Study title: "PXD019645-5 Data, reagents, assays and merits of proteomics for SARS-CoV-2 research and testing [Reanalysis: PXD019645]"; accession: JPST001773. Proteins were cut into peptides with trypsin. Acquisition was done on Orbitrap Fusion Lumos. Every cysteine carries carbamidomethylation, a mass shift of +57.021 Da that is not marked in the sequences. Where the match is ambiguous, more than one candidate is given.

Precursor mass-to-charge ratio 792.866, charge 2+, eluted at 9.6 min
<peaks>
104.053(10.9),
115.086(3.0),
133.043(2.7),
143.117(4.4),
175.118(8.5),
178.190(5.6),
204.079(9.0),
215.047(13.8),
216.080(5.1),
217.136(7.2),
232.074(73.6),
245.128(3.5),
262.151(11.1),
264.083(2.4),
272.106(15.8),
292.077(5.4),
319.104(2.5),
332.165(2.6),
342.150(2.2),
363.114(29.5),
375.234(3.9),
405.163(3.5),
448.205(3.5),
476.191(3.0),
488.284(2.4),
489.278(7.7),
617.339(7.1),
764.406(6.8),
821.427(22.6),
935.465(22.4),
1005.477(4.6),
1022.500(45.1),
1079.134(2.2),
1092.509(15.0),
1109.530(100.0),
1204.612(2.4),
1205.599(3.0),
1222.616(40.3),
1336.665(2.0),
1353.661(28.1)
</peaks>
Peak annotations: imm(M) 104.053, imm(C(cam)) 133.043, y1 175.118, a2 204.079, b2 232.074, y2-NH3 245.128, y2 262.151, internal-CM-CO 264.083, internal-CM 292.077, internal-MLS 332.165, b3 363.114, y3 375.234, internal-CML 405.163, y4 489.278, y5 617.339, y6 764.406, y7 821.427, y8 935.465, y9-NH3 1005.477, y9 1022.500, y10-NH3 1092.509, y10 1109.530, y11-H2O 1204.612, y11-NH3 1205.599, y11 1222.616, y12 1353.661
Sequences that fit:
- ACMLSSNGFQNISR: 99%
Chemical formula: C64H105N21O22S2 | Calculated mass: 1583.7184 Da | Matched intensity: 87% | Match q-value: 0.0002 | Stretches of unproven order: A1-C2